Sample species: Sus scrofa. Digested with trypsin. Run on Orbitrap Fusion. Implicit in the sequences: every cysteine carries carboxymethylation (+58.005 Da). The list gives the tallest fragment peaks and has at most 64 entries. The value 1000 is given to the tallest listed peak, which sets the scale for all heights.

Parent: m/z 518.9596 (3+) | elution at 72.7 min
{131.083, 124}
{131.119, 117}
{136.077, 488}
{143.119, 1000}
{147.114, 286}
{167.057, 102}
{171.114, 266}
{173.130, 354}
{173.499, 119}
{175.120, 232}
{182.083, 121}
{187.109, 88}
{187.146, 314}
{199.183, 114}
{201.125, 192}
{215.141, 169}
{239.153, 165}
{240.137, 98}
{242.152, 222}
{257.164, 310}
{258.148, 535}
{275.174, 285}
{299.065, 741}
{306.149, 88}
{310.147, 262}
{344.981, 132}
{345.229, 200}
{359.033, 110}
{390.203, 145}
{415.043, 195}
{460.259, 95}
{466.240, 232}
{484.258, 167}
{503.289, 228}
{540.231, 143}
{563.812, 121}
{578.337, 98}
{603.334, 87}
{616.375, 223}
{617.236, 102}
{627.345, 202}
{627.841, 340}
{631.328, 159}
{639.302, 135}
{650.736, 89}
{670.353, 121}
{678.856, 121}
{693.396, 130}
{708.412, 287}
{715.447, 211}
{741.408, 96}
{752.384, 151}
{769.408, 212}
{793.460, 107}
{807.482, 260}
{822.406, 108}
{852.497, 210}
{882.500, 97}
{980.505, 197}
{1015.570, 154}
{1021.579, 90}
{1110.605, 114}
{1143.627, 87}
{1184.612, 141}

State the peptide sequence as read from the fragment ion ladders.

Precursor m/z 518.9596, charge 3+, neutral mass 1553.857 Da.

y series, C-terminal residue first, counted from water plus a proton (19.018):
y1 147.114: +128.096 = K
y2 275.174: +128.060 = Q
y3 390.203: +115.029 = D
y4 503.289: +113.086 = L/I
y5 616.375: +113.086 = L/I
y6 715.447: +99.072 = V
y7 852.497: +137.050 = H
y8 1015.570: +163.073 = Y
y9 1143.627: +128.057 = Q
Gap from the last y ion to MH+: 411.24 = a gap, left open

That gives [411.24 Da]QYHVLLDQK; these steps do not settle the rest. Each L may be isoleucine.

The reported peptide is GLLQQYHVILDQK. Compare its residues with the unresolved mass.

The gap of 411.24 is GLLQ, calculated 411.248.
Its calculated mass is 1553.857 Da, and the precursor gives 1553.857.

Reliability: confident, 99%
Fragment assignments: a2 = 143.119; y2-NH3 = 258.148; imm. Y = 136.077; y10-NH3(2+) = 627.841; y2-H2O = 257.164; y1 = 147.114; y2 = 275.174; b2 = 171.114; y4 = 503.289; y5 = 616.375; y6 = 715.447; y7 = 852.497; y10-H2O(2+) = 627.345; y8 = 1015.570; y3 = 390.203; y9-NH3(2+) = 563.812; y9 = 1143.627